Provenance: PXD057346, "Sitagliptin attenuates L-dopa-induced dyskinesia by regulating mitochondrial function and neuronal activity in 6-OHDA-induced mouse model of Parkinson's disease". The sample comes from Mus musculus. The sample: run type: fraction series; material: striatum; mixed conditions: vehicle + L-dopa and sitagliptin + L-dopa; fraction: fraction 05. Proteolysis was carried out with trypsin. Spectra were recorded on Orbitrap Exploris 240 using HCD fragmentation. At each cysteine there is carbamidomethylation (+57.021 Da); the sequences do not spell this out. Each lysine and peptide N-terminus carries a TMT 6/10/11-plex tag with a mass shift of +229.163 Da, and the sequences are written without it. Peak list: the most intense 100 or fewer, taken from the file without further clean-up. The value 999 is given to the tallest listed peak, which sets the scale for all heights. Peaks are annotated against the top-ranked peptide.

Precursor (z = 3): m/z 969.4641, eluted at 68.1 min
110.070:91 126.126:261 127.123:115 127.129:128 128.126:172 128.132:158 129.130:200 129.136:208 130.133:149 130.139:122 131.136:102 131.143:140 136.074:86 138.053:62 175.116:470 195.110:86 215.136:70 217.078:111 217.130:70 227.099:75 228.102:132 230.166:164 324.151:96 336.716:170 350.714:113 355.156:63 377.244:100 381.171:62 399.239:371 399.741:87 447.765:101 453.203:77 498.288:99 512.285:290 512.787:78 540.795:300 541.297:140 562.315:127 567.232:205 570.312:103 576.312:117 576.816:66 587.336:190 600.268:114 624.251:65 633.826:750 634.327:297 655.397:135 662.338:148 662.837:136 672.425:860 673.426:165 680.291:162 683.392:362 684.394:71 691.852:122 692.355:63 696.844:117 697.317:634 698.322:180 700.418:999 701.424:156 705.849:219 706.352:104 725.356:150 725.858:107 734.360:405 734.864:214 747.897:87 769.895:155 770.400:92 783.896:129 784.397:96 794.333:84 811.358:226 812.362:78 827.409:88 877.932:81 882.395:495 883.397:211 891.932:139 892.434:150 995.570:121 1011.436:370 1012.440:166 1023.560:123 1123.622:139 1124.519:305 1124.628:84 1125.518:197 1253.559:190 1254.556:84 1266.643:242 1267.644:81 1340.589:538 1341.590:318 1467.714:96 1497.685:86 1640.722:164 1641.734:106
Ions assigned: 175.116 y1; 453.203 y3; 600.268 y4; 697.317 y5; 811.358 y6; 882.395 y7; 1011.436 y8; 1124.519 y9; 1253.559 y10; 1340.589 y11; 1640.722 y15; 587.336 b4; 700.418 b5; 350.714 b5^2; 399.239 b6^2; 447.765 b7^2; 1023.560 b8; 512.285 b8^2; 540.795 b9^2; 576.312 b10^2; 1266.643 b11; 633.826 b11^2; 662.338 b12^2; 705.849 b13^2; 1467.714 b14; 734.360 b14^2; 783.896 b15^2; 827.409 b16^2; 891.932 b17^2; 680.291 y5-17; 794.333 y6-17; 570.312 b4-17; 683.392 b5-17; 696.844 b13-18^2; 725.356 b14-18^2; 672.425 a5; 995.570 a8; 195.110 PP internal; 217.078 SE internal; 227.099 PE internal; 324.151 PPE internal; 355.156 PEGA internal; 381.171 PPEG internal; 567.232 PPEGAD internal; 136.074 Y immonium; 230.166 cleaved tag; 126.126 reporter; 127.123 reporter; 127.129 reporter; 128.126 reporter; 128.132 reporter; 129.130 reporter; 129.136 reporter; 130.133 reporter; 130.139 reporter; 131.136 reporter; 131.143 reporter; 399.741 b6^2+i; 512.787 b8^2+i; 541.297 b9^2+i; 576.816 b10^2+i; 634.327 b11^2+i; 662.837 b12^2+i; 673.426 a5+i; 684.394 b5-17+i; 698.322 y5+i; 701.424 b5+i; 706.352 b13^2+i; 725.858 b14-18^2+i; 734.864 b14^2+i; 784.397 b15^2+i; 812.362 y6+i; 883.397 y7+i; 892.434 b17^2+i; 1012.440 y8+i; 1125.518 y9+i; 1254.556 y10+i; 1267.644 b11+i; 1341.590 y11+i; 1641.734 y15+i
Peptide candidates: {"RGSGLPPEGADGSGVSELEANPFYDR": "99%"}
Modified residues: only the fixed ones | Formula: C122[13C]4H193N34[15N]O44 | Theoretical neutral mass: 2905.4045 Da | Precursor mass error: -11.7 ppm | Intensity explained: 89% | Bonds covered: 21 of 25 | Neutral mass: 2905.370 Da | Order not shown by the fragments: R1-G4, Y24-D25